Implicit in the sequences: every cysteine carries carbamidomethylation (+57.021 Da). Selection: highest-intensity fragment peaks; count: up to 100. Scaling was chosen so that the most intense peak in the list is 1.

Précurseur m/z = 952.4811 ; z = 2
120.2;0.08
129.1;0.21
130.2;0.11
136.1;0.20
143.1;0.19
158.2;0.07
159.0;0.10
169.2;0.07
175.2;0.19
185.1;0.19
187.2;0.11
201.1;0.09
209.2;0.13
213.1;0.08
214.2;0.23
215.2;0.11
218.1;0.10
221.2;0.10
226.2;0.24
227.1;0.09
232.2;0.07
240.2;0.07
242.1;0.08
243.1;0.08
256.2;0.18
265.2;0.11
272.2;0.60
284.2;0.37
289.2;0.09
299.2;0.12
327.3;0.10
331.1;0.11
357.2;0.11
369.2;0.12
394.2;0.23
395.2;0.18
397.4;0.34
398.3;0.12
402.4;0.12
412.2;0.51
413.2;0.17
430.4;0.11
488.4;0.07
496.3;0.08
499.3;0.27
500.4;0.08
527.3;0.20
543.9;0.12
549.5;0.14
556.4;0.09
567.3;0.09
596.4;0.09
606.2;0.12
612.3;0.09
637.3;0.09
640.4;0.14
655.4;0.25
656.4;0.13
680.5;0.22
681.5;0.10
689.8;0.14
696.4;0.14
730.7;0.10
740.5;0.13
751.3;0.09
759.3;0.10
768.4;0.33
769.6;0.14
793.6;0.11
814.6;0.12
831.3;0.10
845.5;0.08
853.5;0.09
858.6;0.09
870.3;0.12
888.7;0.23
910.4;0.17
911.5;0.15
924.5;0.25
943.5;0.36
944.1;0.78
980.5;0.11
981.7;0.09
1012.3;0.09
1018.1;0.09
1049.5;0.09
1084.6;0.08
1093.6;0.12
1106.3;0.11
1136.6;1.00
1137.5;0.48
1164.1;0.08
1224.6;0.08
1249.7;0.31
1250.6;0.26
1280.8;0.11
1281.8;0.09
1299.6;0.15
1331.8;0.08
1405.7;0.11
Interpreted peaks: y1 175.2; y4 496.3; y5 567.3; y6 680.5; y8 924.5; y10 1136.6; y11 1249.7; y13 1405.7; b2 226.2; b3 412.2; b4 499.3; b5 556.4; b6 655.4; b7 768.4; b9 980.5; b11 1224.6; y1-NH3 158.2; y12-NH3 1331.8; b2-NH3 209.2; b3-H2O 394.2; b6-H2O 637.3; a7 740.5; p-H2O++ 943.5; imm. F 120.2; imm. W 159.0; b3 isotope 413.2; b4 isotope 500.4; b6 isotope 656.4; y6 isotope 681.5; y10 isotope 1137.5; y11 isotope 1250.6
Sequence: KPWSGVIPDEDLASFSR
Estimated confidence: 99%
Not ruled out: none
Chemical formula: C86H130N22O27 | Calculated mass: 1902.9476 Da | Precursor mass error: +0.0 ppm | Matched intensity: 40% | Bond coverage: 11 of 16 | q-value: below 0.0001 | Order taken from the database: K1-P2, P8-D9, E10-D11, S14-S16

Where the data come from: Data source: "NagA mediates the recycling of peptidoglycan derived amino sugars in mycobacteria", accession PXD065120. Source organism: Mycolicibacterium smegmatis. Experimental condition: material: whole cells; medium: Middlebrook 7H9; time: mid-exponential phase (OD600 0.8); genotype: wild type. Digestion was done with trypsin. Acquisition was done on Orbitrap Fusion. MS2 resolution: low (0.5 m/z tolerance).